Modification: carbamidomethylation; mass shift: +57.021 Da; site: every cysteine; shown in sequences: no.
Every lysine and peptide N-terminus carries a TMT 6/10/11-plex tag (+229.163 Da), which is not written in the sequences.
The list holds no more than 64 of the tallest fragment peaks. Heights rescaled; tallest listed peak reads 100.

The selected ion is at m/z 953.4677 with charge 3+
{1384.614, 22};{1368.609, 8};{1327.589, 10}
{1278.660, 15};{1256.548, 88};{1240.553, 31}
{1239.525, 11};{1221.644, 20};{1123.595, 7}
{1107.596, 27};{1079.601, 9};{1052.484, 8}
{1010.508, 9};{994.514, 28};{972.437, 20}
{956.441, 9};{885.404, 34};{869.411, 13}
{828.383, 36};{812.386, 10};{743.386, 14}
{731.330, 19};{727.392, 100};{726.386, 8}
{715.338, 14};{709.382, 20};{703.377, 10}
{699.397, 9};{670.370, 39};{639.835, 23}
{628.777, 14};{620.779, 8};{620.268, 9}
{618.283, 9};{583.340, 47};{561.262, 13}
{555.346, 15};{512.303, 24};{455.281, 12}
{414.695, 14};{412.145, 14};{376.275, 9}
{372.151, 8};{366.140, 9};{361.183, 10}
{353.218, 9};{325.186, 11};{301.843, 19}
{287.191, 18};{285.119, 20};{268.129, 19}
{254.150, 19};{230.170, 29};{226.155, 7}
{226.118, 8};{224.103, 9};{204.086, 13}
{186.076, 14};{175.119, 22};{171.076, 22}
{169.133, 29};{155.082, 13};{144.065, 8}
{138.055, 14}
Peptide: GPAGASGPP[Oxidation]GLNGPVGAP[Oxidation]GNSGPP[Oxidation]GP[Oxidation]SGER [0.65]
Precursor neutral mass: 2857.381 Da
Matched peaks:
727.392 b7
1256.548 y13
583.340 b5
670.370 b6
828.383 y8
885.404 y9
230.170 cleaved tag
994.514 b10
1107.596 b11
512.303 b4
175.119 y1
1384.614 y15
171.076 P[Oxidation]G internal
285.119 P[Oxidation]GN internal
709.382 b7-H2O
972.437 y10
1221.644 b12
254.150 GPV internal
731.330 y7
268.129 GPP[Oxidation] internal
287.191 b1
1278.660 b13
555.346 a5
414.695 y8++
628.777 y13++
155.082 GP internal
561.262 y5
455.281 b3
325.186 PVGA internal
1239.525 y13-NH3
361.183 y3
1327.589 y14
699.397 a7
618.283 y6
1079.601 a11
620.268 y13-NH3++
226.118 PAG internal
372.151 P[Oxidation]GNS internal

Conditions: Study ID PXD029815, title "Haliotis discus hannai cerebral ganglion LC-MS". Material from Haliotis discus hannai was analysed. Recorded for this sample: run type: fraction series; material: cerebral ganglion; time of day: 00:00 (group D) and 12:00 (group L) mixed in TMT set. Protein digestion was performed with trypsin. Instrument: LTQ FT (fragmentation by HCD).